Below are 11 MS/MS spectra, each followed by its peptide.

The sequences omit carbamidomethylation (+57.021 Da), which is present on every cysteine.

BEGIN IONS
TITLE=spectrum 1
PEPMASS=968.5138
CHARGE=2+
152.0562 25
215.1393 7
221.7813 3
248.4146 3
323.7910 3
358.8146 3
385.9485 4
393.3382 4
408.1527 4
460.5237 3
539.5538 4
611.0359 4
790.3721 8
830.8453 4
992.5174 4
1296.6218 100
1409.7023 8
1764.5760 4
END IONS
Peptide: TLIAQLPVFYPGLMGCR (90%)
Taxon: Caenorhabditis elegans
Identified fragments: 215.1393 [b(2)], 790.3721 [y(7)], 1296.6218 [y(11)], 1409.7023 [y(12)]

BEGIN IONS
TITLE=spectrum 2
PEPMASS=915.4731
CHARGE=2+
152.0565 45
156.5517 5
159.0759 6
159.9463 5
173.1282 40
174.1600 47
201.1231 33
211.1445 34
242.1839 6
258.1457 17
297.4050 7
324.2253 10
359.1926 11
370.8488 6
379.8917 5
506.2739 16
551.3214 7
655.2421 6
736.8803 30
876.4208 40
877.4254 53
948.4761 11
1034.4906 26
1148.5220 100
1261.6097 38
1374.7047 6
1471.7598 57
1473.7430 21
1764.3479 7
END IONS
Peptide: TVGTPLINSAPTGDFSPR (99%)
Taxon: Caenorhabditis elegans
Identified fragments: 159.0759 [int. GT], 173.1282 [a(2)], 201.1231 [b(2)], 211.1445 [int. PL], 258.1457 [b(3)], 359.1926 [b(4)], 506.2739 [y(4)], 551.3214 [b(6)-H2O], 876.4208 [y(8)], 1034.4906 [y(10)], 1148.5220 [y(11)], 1261.6097 [y(12)], 1374.7047 [y(13)], 1471.7598 [b(15)]

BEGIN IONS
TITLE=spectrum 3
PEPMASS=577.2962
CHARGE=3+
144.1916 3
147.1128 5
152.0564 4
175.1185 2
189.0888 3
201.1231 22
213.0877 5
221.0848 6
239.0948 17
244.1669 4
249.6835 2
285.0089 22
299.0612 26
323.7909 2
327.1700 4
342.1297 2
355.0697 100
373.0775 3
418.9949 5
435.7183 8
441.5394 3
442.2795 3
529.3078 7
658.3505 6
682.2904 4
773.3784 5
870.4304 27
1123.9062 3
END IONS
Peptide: EGSVQVFLPDESAVPR (90%)
Taxon: Caenorhabditis elegans
Identified fragments: 175.1185 [y(1)], 435.7183 [y(8)++], 442.2795 [y(4)], 529.3078 [y(5)], 658.3505 [y(6)], 773.3784 [y(7)], 870.4304 [y(8)]

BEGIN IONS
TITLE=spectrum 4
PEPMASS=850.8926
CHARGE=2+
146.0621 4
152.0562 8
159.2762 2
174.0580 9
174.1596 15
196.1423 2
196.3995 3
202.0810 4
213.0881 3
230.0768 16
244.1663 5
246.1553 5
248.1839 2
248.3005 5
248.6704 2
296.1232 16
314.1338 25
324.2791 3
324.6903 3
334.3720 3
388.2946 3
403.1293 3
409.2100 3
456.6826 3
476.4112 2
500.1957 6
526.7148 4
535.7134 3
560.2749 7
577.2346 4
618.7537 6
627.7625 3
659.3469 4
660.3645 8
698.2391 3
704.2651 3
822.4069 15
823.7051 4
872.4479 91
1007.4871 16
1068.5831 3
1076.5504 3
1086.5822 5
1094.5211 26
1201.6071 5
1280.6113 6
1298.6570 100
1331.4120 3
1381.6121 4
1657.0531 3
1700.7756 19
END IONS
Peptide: (+42.01)-MNDPDTLPDEVREK (90%)
Taxon: Caenorhabditis elegans
Identified fragments: 146.0621 [a(1)], 174.0580 [b(1)], 202.0810 [int. ND-CO], 213.0881 [int. DP], 230.0768 [int. ND], 296.1232 [int. PDT-H2O], 314.1338 [int. PDT], 403.1293 [b(3)], 660.3645 [y(5)], 698.2391 [b(6)-H2O], 872.4479 [y(7)], 1068.5831 [y(9)-H2O], 1086.5822 [y(9)], 1201.6071 [y(10)], 1298.6570 [y(11)], 1700.7756 [precursor]

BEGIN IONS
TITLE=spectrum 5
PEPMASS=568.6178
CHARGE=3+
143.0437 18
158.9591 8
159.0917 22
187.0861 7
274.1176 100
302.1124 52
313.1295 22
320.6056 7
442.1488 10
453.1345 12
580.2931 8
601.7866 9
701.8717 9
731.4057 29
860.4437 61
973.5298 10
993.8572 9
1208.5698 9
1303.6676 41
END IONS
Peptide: DWVGSWLEGLEREK (90%)
Taxon: Caenorhabditis elegans
Identified fragments: 159.0917 [imm W], 274.1176 [a(2)], 302.1124 [b(2)], 701.8717 [y(12)++], 731.4057 [y(6)], 860.4437 [y(7)], 973.5298 [y(8)], 1303.6676 [y(11)]

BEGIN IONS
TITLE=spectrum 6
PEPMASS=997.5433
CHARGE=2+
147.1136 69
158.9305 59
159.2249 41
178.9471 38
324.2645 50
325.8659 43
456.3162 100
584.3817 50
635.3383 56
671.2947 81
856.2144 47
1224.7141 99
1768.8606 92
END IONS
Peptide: VPAGCWVLIEGIDQPIVK (90%)
Identified fragments: 147.1136 [y(1)], 456.3162 [y(4)], 671.2947 [b(6)], 1224.7141 [y(11)]

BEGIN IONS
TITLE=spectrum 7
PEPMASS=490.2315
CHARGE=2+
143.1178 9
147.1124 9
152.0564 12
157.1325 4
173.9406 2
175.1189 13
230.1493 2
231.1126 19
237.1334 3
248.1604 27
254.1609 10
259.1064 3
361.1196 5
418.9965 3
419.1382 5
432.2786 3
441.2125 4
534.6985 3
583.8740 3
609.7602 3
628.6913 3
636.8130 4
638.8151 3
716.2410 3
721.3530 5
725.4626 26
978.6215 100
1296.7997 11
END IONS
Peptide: (-17.03)-QFCEAITK (99%)
Taxon: Caenorhabditis elegans
Identified fragments: 147.1124 [y(1)], 230.1493 [y(2)-H2O], 231.1126 [a(2)], 248.1604 [y(2)], 259.1064 [b(2)], 361.1196 [int. CEA], 419.1382 [b(3)], 432.2786 [y(4)], 721.3530 [y(6)]

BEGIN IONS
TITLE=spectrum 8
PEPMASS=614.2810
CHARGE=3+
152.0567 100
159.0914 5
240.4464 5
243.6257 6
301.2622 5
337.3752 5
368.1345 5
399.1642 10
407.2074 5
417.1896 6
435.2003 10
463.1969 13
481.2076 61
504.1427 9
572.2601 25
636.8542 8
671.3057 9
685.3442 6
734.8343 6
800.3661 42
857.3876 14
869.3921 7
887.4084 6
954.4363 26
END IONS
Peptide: NRDWLDSPWDDFFK (90%)
Taxon: Caenorhabditis elegans
Identified fragments: 159.0914 [imm W], 435.2003 [b(7)-H2O++], 572.2601 [b(4)], 671.3057 [y(5)], 685.3442 [b(5)], 800.3661 [b(6)], 857.3876 [y(6)], 869.3921 [b(7)-H2O], 887.4084 [b(7)], 954.4363 [y(7)]

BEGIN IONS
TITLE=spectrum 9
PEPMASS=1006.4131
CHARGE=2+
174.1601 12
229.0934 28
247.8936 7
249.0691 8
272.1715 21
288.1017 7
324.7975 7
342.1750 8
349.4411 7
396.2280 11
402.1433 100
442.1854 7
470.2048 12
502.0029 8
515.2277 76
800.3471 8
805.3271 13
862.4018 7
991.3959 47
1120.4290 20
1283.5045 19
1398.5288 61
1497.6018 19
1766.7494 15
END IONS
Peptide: (+42.01)-MNNLVDYEGESDDESPR (99%)
Taxon: Caenorhabditis elegans
Identified fragments: 229.0934 [int. NN], 272.1715 [y(2)], 288.1017 [b(2)], 342.1750 [y(3)-NH3], 402.1433 [b(3)], 515.2277 [b(4)], 805.3271 [y(7)], 991.3959 [y(9)], 1120.4290 [y(10)], 1283.5045 [y(11)], 1398.5288 [y(12)], 1497.6018 [y(13)]

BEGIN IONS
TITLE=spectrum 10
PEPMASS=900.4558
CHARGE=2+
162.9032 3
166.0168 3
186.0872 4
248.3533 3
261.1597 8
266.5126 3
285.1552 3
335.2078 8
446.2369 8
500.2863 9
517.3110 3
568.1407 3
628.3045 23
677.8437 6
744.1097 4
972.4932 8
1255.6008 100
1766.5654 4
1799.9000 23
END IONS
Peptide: FLGQVPADHTSGSTNIR (90%)
Taxon: Caenorhabditis elegans
Identified fragments: 186.0872 [int. GQ], 261.1597 [b(2)], 285.1552 [int. GQV], 446.2369 [b(4)], 628.3045 [y(12)++], 677.8437 [y(13)++], 972.4932 [y(9)], 1255.6008 [y(12)], 1799.9000 [precursor]

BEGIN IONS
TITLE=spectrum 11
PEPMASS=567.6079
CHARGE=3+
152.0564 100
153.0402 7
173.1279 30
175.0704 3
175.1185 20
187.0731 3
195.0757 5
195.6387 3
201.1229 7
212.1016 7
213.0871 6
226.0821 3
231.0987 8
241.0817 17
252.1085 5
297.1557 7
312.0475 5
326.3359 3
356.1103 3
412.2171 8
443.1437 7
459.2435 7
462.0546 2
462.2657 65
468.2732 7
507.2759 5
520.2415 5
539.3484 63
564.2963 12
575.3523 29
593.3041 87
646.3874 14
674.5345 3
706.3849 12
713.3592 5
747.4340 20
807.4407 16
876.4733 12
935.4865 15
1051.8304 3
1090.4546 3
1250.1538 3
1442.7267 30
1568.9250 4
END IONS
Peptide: EEDSLNHETAISSLR (99%)
Taxon: Caenorhabditis elegans
Identified fragments: 175.1185 [y(1)], 231.0987 [a(2)], 241.0817 [b(2)-H2O], 356.1103 [b(3)-H2O], 443.1437 [b(4)-H2O], 462.2657 [y(4)], 507.2759 [y(9)++], 564.2963 [y(10)++], 575.3523 [y(5)], 646.3874 [y(6)], 713.3592 [y(13)-NH3++], 747.4340 [y(7)], 876.4733 [y(8)], 1442.7267 [y(13)]

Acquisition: The sample is from Caenorhabditis elegans. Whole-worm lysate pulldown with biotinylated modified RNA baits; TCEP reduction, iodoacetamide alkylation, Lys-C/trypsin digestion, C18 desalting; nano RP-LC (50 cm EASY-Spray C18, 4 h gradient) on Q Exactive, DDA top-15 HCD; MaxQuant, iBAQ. Protein digestion was performed with trypsin. Note that the instrument was Q Exactive. Multiply charged fragments may be listed at their singly charged m/z, since the data were charge-deconvoluted.